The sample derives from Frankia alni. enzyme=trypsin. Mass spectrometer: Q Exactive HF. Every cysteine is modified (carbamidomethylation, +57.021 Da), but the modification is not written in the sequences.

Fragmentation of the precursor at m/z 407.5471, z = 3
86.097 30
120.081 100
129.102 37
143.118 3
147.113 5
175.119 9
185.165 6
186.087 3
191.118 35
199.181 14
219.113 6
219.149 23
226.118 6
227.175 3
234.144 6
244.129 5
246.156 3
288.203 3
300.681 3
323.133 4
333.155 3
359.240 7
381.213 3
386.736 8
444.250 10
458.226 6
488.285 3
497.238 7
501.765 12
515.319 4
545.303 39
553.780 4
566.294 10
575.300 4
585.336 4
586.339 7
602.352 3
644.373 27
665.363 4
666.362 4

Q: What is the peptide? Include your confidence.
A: AFDDKVGEIAR, 0.99

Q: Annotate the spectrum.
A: immonium L/I = 86.097; immonium F = 120.081; y(1) = 175.119; a(2) = 191.118; b(2) = 219.113; DK internal = 244.129; y(2) = 246.156; y(3) = 359.240; y(7)++ = 386.736; y(8)++ = 444.250; DDKV internal = 458.226; y(4) = 488.285; y(9)++ = 501.765; y(5) = 545.303; y(10)-H2O++ = 566.294; y(10)++ = 575.300; y(6) = 644.373

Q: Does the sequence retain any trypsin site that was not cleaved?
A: Uncut after K5; total 1.

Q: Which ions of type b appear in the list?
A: b2.

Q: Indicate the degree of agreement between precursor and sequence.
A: The error is -0.2 ppm, given a calculated m/z of 407.5472.